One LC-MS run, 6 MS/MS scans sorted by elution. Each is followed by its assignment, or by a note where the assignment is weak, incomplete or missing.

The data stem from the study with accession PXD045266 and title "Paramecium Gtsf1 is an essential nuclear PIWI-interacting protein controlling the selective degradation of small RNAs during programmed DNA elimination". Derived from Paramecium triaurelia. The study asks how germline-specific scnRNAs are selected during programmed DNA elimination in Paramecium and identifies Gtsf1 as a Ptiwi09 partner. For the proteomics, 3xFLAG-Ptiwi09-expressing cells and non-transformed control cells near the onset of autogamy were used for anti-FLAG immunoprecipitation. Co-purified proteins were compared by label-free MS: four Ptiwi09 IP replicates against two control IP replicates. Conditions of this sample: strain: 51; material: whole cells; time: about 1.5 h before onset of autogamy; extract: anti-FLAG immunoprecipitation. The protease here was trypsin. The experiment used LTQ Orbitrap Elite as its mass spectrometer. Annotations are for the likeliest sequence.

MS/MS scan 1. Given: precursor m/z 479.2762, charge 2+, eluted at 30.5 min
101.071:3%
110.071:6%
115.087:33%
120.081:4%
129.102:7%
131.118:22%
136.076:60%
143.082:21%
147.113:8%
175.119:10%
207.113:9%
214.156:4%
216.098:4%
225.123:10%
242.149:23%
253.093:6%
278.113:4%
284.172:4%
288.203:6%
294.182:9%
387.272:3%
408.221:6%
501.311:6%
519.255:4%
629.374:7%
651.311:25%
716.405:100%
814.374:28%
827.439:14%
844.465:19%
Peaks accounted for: 175.119 (y1) | 288.203 (y2) | 387.272 (y3) | 501.311 (y4) | 629.374 (y5) | 716.405 (y6) | 844.465 (y7) | 242.149 (b2) | 827.439 (y7-NH3) | 225.123 (b2-NH3) | 214.156 (a2) | 216.098 (internal-QS) | 101.071 (immonium Q)
Leading candidate: IQSQNVLR (high, 99%)

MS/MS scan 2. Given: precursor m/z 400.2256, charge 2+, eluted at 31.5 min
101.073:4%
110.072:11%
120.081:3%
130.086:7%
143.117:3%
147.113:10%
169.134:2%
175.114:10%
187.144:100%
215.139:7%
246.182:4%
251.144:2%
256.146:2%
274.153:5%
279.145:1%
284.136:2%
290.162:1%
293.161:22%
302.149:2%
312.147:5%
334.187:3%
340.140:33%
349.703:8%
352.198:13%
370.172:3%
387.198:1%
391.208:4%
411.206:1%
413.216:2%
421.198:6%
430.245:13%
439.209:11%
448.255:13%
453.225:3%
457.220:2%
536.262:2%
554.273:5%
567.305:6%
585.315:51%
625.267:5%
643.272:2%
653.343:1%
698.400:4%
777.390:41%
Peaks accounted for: 147.113 (y1) | 448.255 (y4) | 585.315 (y5) | 293.161 (y5++) | 698.400 (y6) | 349.703 (y6++) | 215.139 (b2) | 352.198 (b3) | 653.343 (b6) | 130.086 (y1-NH3) | 430.245 (y4-H2O) | 334.187 (b3-H2O) | 391.208 (b4-H2O) | 187.144 (a2) | 439.209 (internal-HGIM) | 110.072 (immonium H)
Leading candidate: TIHGIMK (low, 40%)

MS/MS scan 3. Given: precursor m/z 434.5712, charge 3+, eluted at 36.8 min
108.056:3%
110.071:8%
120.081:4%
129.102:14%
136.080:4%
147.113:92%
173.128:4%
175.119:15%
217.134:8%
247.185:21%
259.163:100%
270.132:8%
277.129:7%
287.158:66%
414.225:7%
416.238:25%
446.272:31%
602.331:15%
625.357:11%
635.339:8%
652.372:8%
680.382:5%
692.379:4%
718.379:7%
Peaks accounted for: no assignments
Leading candidate: unassigned

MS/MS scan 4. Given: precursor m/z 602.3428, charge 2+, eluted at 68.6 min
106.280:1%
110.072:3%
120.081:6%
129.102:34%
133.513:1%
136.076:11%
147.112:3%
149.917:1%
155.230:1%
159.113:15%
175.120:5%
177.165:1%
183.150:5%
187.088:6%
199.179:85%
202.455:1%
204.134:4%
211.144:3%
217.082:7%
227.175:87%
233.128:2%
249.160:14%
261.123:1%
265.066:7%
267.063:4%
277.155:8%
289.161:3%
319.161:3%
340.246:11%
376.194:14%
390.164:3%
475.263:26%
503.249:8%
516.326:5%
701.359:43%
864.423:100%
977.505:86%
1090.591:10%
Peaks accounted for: 175.120 (y1) | 289.161 (y2) | 376.194 (y3) | 864.423 (y7) | 977.505 (y8) | 1090.591 (y9) | 227.175 (b2) | 701.359 (y6-CH4SO) | 199.179 (a2)
Leading candidate: LILVM[Oxidation]ELSNR (medium, 80%)

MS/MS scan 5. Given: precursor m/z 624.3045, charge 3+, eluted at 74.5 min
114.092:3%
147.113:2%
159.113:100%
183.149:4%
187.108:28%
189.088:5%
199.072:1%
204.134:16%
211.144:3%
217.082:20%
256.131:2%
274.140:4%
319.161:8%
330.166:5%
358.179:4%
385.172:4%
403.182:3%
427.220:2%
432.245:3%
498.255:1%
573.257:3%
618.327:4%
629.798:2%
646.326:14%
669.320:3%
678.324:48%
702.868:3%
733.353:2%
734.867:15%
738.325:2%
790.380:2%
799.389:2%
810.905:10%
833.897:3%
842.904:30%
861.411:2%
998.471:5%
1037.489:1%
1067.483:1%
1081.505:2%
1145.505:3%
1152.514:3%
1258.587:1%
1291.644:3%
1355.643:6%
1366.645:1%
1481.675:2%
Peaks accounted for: no assignments
Leading candidate: unknown

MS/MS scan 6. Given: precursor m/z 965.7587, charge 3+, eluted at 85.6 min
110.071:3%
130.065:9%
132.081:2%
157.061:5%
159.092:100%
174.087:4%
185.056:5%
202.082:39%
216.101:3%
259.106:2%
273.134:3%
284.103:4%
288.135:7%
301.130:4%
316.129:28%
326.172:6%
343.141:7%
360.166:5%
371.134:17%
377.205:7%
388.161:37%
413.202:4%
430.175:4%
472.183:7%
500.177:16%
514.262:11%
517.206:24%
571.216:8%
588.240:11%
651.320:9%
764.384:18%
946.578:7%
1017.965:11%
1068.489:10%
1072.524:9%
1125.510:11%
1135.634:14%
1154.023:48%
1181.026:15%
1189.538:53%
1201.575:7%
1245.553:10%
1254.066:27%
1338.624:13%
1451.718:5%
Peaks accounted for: no assignments
Leading candidate: unidentified